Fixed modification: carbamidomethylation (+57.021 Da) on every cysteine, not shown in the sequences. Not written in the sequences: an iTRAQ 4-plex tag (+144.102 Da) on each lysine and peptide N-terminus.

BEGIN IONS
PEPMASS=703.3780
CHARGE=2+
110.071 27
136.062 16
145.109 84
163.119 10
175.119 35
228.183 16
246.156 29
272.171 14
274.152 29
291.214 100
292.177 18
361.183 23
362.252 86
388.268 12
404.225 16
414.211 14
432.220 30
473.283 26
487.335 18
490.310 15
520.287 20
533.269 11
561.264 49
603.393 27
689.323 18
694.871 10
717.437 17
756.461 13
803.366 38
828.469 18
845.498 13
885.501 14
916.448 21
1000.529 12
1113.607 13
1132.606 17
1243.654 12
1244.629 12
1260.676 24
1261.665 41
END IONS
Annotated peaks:
291.214,y_1 +K
362.252,y_2 +A
490.310,y_3 +Q
603.393,y_4 +L
717.437,y_5 +N
845.498,y_6 +Q
1132.606,y_9 +SAE
274.152,b_1 +E
361.183,b_2 +S
432.220,b_3 +A
561.264,b_4 +E
689.323,b_5 +Q
803.366,b_6 +N
916.448,b_7 +L
473.283,y_3-NH3
828.469,y_6-NH3
414.211,b_3-H2O
246.156,a_1
404.225,a_3
533.269,a_4
694.871,p-NH3++
145.109,intact tag
Sequences that fit:
1. ESAEQNLQAK (confident, 99%)
Elemental formula: C53[13C]6H100N16[15N]2O21 | Theoretical neutral mass: 1404.7452 Da | Precursor mass error: -2.7 ppm | Bonds covered: 9 of 9 | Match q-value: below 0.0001 | Taxon: Mus musculus

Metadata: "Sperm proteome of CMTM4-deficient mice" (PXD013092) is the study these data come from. Species sampled: Mus musculus. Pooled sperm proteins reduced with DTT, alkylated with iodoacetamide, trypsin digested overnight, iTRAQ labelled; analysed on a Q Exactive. Sample details: material: sperm; itraq mix: Cmtm4 knockout and wild type. The digesting enzyme was trypsin. Recorded on Q Exactive.